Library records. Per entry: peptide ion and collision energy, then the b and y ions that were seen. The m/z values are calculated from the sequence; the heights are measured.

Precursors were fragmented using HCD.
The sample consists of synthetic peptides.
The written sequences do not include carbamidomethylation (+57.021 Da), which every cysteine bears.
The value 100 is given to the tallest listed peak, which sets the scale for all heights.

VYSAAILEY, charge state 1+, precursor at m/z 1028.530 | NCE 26
605.329: 100 "b6" / 492.245: 77 "b5" /
718.413: 34 "b7" / 847.456: 19 "b8" /
311.124: 7 "y2" / 421.208: 5 "b4" /
424.208: 5 "y3" / 263.139: 4 "b2" /
350.171: 4 "b3" / 608.329: 3 "y5" /
766.398: 2 "y7" / 679.366: 1 "y6"

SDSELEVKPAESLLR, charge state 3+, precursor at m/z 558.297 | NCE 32
785.452: 100 "y7" / 735.912: 38 "y13++" /
203.066: 34 "b2" / 627.874: 34 "y11++" /
393.229: 16 "y7++" / 457.277: 16 "y8++" /
913.547: 16 "y8" / 571.332: 11 "y10++" /
692.396: 11 "y12++" / 488.319: 9 "y4" /
290.098: 8 "b3" / 688.399: 8 "y6" /
793.425: 8 "y14++" / 1012.615: 8 "y9" /
617.362: 7 "y5" / 175.119: 6 "y1" /
506.811: 6 "y9++" / 419.141: 4 "b4" /
1141.658: 4 "y10" / 288.203: 2 "y2" /
661.268: 2 "b6" / 401.287: 1 "y3"

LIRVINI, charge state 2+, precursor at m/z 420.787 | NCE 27
709.472: 100 "b6" / 595.429: 55 "b5" /
132.102: 37 "y1" / 614.398: 27 "y5" /
727.482: 26 "y6" / 364.245: 25 "y6++" /
482.345: 20 "b4" / 246.145: 18 "y2" /
383.277: 14 "b3" / 227.175: 5 "b2"